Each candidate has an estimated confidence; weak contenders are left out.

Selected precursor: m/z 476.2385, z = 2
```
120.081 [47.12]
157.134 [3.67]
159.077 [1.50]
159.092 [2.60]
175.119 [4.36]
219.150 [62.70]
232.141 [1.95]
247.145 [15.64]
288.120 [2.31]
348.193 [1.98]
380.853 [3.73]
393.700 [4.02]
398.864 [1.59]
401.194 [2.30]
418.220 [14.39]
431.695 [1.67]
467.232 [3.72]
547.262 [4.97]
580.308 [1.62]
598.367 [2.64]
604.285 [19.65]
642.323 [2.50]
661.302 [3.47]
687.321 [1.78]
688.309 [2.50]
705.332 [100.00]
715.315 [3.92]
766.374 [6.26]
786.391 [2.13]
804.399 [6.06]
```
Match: FVTGEWGR
Match confidence: 99%
Mods: none
Mass error: +1.5 ppm
From protein: Peroxiredoxin-5, mitochondrial (PRDX5, P30044)
Organism: Homo sapiens
Residues the ladder does not order: none
Assignments: y_1 at 175.119 | y_2 at 232.141 | y_3 at 418.220 | y_4 at 547.262 | y_5 at 604.285 | y_6 at 705.332 | y_7 at 804.399 | b_2 at 247.145 | b_3 at 348.193 | y_3-NH3 at 401.194 | y_6-H2O at 687.321 | y_6-NH3 at 688.309 | y_7-H2O at 786.391 | y_7-H2O++ at 393.700 | a_2 at 219.150 | precursor-H2O++ at 467.232 | int. TG at 159.077 | int. TGE at 288.120 | Imm-F at 120.081 | Imm-W at 159.092

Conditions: Sample organism: Homo sapiens. Peptides were fragmented with HCD.